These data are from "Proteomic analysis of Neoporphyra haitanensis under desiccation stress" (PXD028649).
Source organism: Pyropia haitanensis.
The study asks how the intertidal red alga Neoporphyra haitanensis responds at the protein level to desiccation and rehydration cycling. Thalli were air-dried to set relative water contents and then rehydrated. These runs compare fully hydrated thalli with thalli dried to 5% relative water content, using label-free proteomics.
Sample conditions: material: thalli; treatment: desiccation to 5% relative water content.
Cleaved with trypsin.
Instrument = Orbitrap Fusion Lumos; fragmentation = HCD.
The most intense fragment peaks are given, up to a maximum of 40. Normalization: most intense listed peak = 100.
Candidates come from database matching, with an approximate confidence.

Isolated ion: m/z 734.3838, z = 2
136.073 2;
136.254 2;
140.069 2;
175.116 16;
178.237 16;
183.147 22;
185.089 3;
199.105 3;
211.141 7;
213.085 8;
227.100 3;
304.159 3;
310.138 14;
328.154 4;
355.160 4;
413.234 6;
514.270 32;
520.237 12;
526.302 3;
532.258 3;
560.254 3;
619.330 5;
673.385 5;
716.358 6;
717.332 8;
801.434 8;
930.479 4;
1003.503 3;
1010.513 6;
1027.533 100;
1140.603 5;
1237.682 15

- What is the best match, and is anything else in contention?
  {"ETPIPEQFLTHR": 0.99}

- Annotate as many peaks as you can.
  y(1) = 175.116; b(2)-H2O = 213.085; b(3)-H2O = 310.138; b(3) = 328.154; int. PEQ = 355.160; y(3) = 413.234; y(8) 2+ = 514.270; y(4) = 526.302; y(10) 2+ = 619.330; y(5) = 673.385; int. PEQFLT = 716.358; y(6) = 801.434; y(7) = 930.479; y(8)-NH3 = 1010.513; y(8) = 1027.533; y(9) = 1140.603; y(10) = 1237.682